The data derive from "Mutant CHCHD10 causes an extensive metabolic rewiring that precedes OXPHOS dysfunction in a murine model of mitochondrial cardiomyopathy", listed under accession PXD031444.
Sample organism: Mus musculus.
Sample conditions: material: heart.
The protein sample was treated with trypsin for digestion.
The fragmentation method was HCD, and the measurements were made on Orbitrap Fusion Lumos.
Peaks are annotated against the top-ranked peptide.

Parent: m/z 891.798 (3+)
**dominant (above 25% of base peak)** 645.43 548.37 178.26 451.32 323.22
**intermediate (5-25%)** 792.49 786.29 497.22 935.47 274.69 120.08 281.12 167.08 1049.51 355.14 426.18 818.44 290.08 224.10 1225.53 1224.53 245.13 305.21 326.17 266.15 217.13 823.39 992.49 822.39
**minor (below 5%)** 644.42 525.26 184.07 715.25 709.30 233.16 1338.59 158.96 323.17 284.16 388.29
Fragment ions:
451.32  y1 +K(tmtpro)
548.37  y2 +P
274.69  y2 2+
645.43  y3 +P
323.22  y3 2+
792.49  y4 +F
290.08  b2 +EC(cam)
715.25  b6
786.29  b7 +A
1224.53  b11
1338.59  b13 +GG
217.13  internal FP-CO
245.13  internal FP
266.15  internal PSV-H2O
284.16  internal PSV
326.17  internal PDL
355.14  internal C(cam)PP
426.18  internal PPC(cam)A
497.22  internal PPC(cam)AA
120.08  Imm-F
305.21  cleaved tag
1225.53  b11 13C
Shortlist:
1. EC(cam)PPC(cam)AAPDLLGGPSVFIFPPK(tmtpro) - 90%
PTMs: carbamidomethylation on C2, carbamidomethylation on C5 and a TMTpro tag on K22
Elemental formula: C117[13C]7H190N26[15N]2O33S2
Explained intensity: 70%
Bond coverage: 9 of 21
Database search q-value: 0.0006
Precursor neutral mass: 2672.372 Da
Residues the ladder does not order: E1-C2, P3-A6, P8-L11, P14-I18